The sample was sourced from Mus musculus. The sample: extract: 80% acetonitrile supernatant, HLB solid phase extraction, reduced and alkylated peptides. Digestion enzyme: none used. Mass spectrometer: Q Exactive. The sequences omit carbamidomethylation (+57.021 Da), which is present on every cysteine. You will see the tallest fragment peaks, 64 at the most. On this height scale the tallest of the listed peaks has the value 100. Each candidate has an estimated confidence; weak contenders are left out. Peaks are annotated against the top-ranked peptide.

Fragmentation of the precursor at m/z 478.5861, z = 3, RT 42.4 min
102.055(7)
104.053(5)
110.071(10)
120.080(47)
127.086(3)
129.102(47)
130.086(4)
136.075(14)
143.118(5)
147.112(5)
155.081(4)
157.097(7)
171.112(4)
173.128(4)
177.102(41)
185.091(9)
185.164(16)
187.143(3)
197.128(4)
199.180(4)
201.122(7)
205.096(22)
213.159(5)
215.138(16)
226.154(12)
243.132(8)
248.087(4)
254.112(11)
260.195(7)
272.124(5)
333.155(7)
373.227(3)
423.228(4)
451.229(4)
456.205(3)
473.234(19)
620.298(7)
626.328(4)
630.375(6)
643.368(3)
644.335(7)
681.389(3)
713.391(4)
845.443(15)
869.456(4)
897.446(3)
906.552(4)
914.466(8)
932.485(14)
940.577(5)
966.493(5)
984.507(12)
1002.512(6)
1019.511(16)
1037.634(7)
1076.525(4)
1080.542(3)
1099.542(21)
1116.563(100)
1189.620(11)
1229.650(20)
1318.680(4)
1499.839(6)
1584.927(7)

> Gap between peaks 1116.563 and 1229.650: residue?
Delta = 113.087; match: leucine or isoleucine (L/I) (residue mass 113.084).

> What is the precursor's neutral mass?
Computed: 1432.736 Da. Method: (m/z − 1.00728) × 3.

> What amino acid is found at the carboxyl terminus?
It is asparagine (N).

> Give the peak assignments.
immonium F = 120.080, internal-PS-CO = 157.097, a2 = 177.102, internal-PS = 185.091, b2 = 205.096, internal-PK = 226.154, y2 = 248.087, internal-PSS-H2O = 254.112, internal-PSS = 272.124, y7(2+) = 423.228, y4-NH3 = 456.205, y4 = 473.234, y5 = 620.298, internal-PSSPKF = 644.335, internal-PKFPKD = 713.391, y7 = 845.443, y8-H2O = 914.466, y8 = 932.485, y9 = 1019.511, y10-NH3 = 1099.542, y10 = 1116.563, y11 = 1229.650

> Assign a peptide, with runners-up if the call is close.
GFIPSSPKFPKDN
ID confidence: 0.99